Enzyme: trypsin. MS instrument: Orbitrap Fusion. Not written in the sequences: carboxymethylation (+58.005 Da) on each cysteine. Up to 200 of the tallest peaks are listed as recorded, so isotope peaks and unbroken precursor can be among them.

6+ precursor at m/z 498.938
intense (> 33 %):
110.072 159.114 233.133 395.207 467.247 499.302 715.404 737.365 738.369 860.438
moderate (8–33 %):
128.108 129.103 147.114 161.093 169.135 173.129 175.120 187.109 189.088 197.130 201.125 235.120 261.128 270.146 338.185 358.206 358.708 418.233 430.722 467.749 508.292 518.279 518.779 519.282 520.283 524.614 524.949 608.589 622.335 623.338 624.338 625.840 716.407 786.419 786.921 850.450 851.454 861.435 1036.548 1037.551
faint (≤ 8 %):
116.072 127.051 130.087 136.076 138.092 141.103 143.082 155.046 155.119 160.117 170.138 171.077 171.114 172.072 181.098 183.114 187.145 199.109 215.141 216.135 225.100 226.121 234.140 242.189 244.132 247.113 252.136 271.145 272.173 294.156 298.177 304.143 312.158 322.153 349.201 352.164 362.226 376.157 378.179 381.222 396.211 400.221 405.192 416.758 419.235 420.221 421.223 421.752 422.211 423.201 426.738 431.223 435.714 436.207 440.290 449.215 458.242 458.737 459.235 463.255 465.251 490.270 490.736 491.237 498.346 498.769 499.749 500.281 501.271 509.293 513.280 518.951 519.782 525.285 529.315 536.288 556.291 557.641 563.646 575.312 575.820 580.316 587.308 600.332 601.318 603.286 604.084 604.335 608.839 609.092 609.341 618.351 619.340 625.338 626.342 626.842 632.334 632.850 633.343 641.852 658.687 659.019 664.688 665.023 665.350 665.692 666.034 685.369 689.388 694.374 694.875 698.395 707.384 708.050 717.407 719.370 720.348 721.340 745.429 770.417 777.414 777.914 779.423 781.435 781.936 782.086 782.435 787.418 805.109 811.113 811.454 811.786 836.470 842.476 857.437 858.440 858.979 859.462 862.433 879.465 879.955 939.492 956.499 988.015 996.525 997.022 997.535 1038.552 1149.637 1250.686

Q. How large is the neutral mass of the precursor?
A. 2987.584 Da, calculated as (m/z − 1.00728) × 6.

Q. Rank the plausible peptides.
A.
- VTSVGNPTIKPHSVPSHTLPSHPVTPSSK (99%)

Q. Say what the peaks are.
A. H immonium = 110.072, y1-H2O = 129.103, y1-NH3 = 130.087, y1 = 147.114, y3^2 = 161.093, a2 = 173.129, b2-H2O = 183.114, b2 = 201.125, y2-H2O = 216.135, internal-SVG-H2O = 226.121, internal-SVG = 244.132, b3-H2O = 270.146, internal-LPS = 298.177, internal-PHS-H2O = 304.143, internal-PHS = 322.153, y7-H2O^2 = 349.201, y7^2 = 358.206, y7^2+i = 358.708, y4-H2O = 400.221, y4 = 418.233, y4+i = 419.235, internal-PHSV = 421.223, internal-PSHT = 423.201, y8^2 = 426.738, internal-PTIK = 440.290, y13^3 = 463.255, y5-H2O = 501.271, internal-PHSVP = 518.279, y10^2 = 518.779, y5 = 519.282, y5+i = 520.283, y15^3 = 524.614, y15^3+i = 524.949, y15^3+2i = 525.285, internal-PSHTL = 536.288, y16^3 = 557.641, b17^3 = 580.316, y6-NH3 = 601.318, y6 = 618.351, y12^2 = 625.840, y12^2+i = 626.342, y12^2+2i = 626.842, y18^3 = 632.334, internal-PSHTLP = 633.343, y19^3 = 664.688, y19^3+i = 665.023, y13-H2O^2 = 685.369, y13^2 = 694.374, y13^2+i = 694.875, y20^3 = 707.384, y7 = 715.404, y7+i = 716.407, y7+2i = 717.407, y15-H2O^2 = 777.414, y15-H2O^2+i = 777.914, y15^2 = 786.419, y15^2+i = 786.921, y15^2+2i = 787.418, y23^3 = 811.113, y23^3+i = 811.454, y23^3+2i = 811.786, y17^2 = 879.465, y9 = 939.492, y19-NH3^2 = 988.015, y19^2 = 996.525, y19^2+i = 997.022, y10 = 1036.548, y10+i = 1037.551, y10+2i = 1038.552, y11 = 1149.637, y12 = 1250.686